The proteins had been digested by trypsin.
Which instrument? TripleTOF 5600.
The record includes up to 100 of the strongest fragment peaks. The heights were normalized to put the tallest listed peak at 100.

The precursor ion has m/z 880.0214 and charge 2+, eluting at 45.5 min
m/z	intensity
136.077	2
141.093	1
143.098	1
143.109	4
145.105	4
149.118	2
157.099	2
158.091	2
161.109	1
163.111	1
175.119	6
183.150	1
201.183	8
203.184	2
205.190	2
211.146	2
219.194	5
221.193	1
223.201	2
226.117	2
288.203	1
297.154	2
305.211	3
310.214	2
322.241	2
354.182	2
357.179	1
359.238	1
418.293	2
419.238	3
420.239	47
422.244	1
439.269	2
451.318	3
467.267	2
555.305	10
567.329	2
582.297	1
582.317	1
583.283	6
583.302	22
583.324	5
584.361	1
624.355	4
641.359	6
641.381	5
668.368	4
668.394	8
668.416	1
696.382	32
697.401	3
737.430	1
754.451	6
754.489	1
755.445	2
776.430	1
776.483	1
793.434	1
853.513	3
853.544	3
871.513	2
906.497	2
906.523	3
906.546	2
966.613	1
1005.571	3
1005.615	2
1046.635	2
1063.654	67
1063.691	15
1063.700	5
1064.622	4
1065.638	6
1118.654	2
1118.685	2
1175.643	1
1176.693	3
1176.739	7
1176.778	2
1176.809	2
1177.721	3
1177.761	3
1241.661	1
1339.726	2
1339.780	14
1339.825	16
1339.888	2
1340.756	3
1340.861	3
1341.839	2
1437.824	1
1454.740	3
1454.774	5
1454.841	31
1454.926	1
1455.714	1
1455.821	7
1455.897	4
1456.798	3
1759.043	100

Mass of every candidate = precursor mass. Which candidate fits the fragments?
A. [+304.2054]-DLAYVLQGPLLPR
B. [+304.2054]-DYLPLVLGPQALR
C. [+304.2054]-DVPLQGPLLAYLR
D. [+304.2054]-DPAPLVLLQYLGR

Answer: B

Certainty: very strong, 99%
Annotation: {"imm Y": 136.077, "y1-NH3": 158.091, "y1": 175.119, "int PQ": 226.117, "y2": 288.203, "int PQA": 297.154, "intact tag": 305.211, "int PLV": 310.214, "y3": 359.238, "b1": 420.239, "a2": 555.305, "y5-NH3": 567.329, "b2": 583.302, "y5": 584.361, "y6-NH3": 624.355, "y6": 641.381, "a3": 668.394, "b3": 696.382, "y7-NH3": 737.430, "y7": 754.451, "b4": 793.434, "y8": 853.513, "prec-NH3 2+": 871.513, "b5": 906.523, "y9": 966.613, "y10-NH3": 1046.635, "y10": 1063.654, "b7": 1118.685, "y11": 1176.739, "y12": 1339.825, "b11-NH3": 1454.841, "prec": 1759.043}